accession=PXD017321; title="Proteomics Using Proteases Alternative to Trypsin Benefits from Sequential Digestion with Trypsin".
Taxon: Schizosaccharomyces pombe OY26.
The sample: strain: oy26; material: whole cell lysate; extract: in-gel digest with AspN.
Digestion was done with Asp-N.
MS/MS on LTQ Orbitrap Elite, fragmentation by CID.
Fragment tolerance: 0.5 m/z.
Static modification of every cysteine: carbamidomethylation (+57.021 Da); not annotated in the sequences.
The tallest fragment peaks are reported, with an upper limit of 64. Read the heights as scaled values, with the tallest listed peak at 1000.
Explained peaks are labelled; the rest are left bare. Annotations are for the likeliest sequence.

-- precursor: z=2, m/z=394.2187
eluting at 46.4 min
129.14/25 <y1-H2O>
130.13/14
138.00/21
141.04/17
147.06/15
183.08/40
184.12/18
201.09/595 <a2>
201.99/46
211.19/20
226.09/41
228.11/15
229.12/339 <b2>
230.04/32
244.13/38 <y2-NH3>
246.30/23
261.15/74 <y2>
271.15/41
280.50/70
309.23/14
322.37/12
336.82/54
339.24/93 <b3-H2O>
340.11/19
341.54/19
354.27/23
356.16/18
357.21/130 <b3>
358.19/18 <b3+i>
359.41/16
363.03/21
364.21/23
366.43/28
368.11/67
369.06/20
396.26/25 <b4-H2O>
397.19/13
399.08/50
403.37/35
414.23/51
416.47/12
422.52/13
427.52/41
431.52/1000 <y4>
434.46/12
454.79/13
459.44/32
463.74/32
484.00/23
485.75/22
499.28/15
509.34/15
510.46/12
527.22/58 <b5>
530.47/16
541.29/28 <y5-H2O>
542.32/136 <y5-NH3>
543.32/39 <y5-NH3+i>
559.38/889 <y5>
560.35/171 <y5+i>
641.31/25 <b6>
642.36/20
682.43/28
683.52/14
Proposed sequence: DLQGLNK
ID confidence: 0.99
Formula: C33H58N10O12; Monoisotopic mass: 786.4236 Da; Bonds covered: 4 of 6; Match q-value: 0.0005; From protein: Phosphoglycerate mutase (gpm1, P36623); Protein positions: 98-104; Taxon: Schizosaccharomyces pombe; Measured neutral mass: 786.423 Da; Stretches of unproven order: D1-L2, G4-L5